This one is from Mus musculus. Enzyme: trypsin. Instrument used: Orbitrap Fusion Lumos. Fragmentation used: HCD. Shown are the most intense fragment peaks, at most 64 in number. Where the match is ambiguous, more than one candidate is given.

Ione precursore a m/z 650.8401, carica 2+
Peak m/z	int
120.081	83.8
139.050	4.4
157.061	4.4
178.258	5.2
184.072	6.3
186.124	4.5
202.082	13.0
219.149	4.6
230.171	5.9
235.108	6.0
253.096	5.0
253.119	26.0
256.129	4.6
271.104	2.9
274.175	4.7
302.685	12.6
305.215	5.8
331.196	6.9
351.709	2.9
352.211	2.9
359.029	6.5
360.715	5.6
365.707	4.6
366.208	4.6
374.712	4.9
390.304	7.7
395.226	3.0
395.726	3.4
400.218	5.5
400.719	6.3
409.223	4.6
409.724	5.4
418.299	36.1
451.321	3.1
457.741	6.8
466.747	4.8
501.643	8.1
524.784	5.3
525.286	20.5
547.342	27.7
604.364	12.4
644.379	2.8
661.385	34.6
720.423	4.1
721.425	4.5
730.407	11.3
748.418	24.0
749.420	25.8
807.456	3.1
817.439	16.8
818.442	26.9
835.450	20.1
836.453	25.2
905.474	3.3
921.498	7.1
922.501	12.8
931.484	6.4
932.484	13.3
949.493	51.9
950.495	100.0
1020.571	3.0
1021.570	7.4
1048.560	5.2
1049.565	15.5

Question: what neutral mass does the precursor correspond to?
By the relation M = (m/z − 1.00728) × 2, M is 1299.666 Da.

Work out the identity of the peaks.
* 120.081 = Imm-F
* 184.072 = int. SN-H2O
* 202.082 = int. SN
* 235.108 = y2-H2O
* 253.119 = y2
* 305.215 = intact tag
* 390.304 = a1
* 418.299 = b1
* 547.342 = b2
* 604.364 = b3
* 661.385 = b4
* 720.423 = a5
* 730.407 = b5-H2O
* 748.418 = b5
* 807.456 = a6
* 817.439 = b6-H2O
* 835.450 = b6
* 921.498 = a7
* 931.484 = b7-H2O
* 949.493 = b7
* 1020.571 = a8
* 1048.560 = b8

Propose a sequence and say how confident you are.
(tmtpro)-IEGGSSNVFS [99%]

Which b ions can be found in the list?
b1, b2, b3, b4, b5, b6, b7 and b8.

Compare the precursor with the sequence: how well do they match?
Theoretical m/z = 650.8388, thus error = +1.9 ppm.

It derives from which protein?
Myosin regulatory light chain 2, ventricular/cardiac muscle isoform (Myl2, P51667), residues 10 to 19; the same sequence is also encoded elsewhere (other genes: 1).